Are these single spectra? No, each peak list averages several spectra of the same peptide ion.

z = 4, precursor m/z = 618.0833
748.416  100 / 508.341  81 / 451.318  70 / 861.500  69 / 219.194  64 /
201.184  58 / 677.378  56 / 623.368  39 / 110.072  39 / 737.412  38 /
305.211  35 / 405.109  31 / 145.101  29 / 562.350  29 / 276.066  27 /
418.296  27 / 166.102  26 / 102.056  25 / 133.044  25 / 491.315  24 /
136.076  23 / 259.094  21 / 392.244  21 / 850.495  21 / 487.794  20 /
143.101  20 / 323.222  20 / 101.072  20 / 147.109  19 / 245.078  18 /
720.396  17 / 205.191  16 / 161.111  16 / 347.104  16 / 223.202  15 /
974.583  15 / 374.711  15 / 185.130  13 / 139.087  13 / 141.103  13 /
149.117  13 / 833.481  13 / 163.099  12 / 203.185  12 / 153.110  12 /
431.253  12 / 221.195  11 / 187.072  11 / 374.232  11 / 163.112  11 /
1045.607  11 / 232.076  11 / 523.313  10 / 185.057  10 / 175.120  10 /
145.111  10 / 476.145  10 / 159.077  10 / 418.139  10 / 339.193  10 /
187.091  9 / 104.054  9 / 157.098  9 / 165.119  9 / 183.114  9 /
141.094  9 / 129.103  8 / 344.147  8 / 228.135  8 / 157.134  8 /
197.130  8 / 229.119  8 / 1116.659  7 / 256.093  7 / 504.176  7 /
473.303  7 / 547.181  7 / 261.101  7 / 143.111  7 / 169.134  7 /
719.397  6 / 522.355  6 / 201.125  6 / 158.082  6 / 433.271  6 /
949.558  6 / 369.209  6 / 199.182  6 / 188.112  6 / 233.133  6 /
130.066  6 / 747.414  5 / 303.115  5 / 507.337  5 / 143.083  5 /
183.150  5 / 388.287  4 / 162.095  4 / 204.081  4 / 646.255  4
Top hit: [iTRAQ8plex]-SVAN[Deamidated]AIIAAC[Carbamidomethyl]DEVLNN[Deamidated]GK[iTRAQ8plex]
Conf.: very high
Next best: none found
Modifications: an iTRAQ 8-plex tag on the N-terminus, deamidation on N4, carbamidomethylation on C10, deamidation on N16 and an iTRAQ 8-plex tag on K18
Calculated mass: 2468.3042 Da
Protein: Aspartate ammonia-lyase (aspA, P0AC38)
Ion assignments:
102.056	E immonium
133.044	C(cam) immonium
303.115	int AAC[Carbamidomethyl]
305.211	tag ion
344.147	int DEV
347.104	int AC[Carbamidomethyl]D
369.209	y4++
392.244	b1
405.109	int C[Carbamidomethyl]DE
418.139	int AAC[Carbamidomethyl]D
451.318	y1
473.303	b2-H2O
476.145	int AC[Carbamidomethyl]DE
491.315	b2
504.176	int C[Carbamidomethyl]DEV
508.341	y2
562.350	b3
623.368	y3
677.378	b4
719.397	y4-H2O
737.412	y4
748.416	b5
850.495	y5
861.500	b6
949.558	y6
974.583	b7
1116.659	b9

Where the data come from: The biological source of the sample is Escherichia coli. How were the ions fragmented? By HCD.